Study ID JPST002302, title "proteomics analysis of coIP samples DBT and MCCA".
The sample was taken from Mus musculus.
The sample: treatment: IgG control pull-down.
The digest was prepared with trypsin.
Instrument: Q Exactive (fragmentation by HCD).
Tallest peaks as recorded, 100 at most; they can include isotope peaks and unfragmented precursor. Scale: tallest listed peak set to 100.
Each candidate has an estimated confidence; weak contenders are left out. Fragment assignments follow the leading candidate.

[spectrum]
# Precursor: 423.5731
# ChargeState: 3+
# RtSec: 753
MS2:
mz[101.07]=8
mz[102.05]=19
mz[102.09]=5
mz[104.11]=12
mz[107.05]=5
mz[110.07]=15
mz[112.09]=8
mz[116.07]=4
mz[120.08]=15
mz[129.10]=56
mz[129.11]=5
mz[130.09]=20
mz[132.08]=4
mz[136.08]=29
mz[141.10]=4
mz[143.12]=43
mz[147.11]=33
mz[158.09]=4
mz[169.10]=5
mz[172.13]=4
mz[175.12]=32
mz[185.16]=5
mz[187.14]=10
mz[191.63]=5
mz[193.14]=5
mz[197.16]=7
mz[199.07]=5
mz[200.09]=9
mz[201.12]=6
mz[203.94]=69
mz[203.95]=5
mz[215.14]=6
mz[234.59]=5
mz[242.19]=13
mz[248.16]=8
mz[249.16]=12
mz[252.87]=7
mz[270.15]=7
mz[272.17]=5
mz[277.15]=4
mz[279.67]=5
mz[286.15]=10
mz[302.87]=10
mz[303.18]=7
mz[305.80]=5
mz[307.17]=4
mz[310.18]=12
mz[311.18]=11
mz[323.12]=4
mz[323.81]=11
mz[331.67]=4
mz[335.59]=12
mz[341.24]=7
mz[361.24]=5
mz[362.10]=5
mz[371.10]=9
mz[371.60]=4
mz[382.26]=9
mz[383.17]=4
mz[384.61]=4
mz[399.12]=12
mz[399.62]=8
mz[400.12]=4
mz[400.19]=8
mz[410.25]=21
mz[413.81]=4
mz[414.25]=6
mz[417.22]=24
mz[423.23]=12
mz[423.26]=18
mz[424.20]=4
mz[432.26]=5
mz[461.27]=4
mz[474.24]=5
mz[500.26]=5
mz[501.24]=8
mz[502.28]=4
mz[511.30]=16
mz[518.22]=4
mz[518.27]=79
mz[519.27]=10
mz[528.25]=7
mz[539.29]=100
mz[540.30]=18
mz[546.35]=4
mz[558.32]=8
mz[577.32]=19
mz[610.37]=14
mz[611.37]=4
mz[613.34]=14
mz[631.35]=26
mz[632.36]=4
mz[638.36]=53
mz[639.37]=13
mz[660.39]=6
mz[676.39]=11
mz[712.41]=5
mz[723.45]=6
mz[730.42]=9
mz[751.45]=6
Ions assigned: 539.29 [b4], 518.27 [y4], 638.36 [b5], 175.12 [y1], 631.35 [y5], 417.22 [y3], 410.25 [b3], 102.05 [imm. E], 540.30 [b4 iso1], 511.30 [a4], 610.37 [a5], 613.34 [y5-18], 639.37 [b5 iso1], 519.27 [y4 iso1], 286.15 [y2-17], 730.42 [y6], 382.26 [a3], 101.07 [imm. Q], 400.19 [y3-17], 501.24 [y4-17], 112.09 [imm. R-17], 270.15 [b4(2+)], 303.18 [y2], 751.45 [b6], 723.45 [a6], 500.26 [y4-18], 712.41 [y6-18], 158.09 [y1-17], 307.17 [y5-18(2+)], 611.37 [a5 iso1], 632.36 [y5 iso1]
Putative IDs:
1) [Delta:H(2)C(2)]-RQVEVLTNQR, probability 75%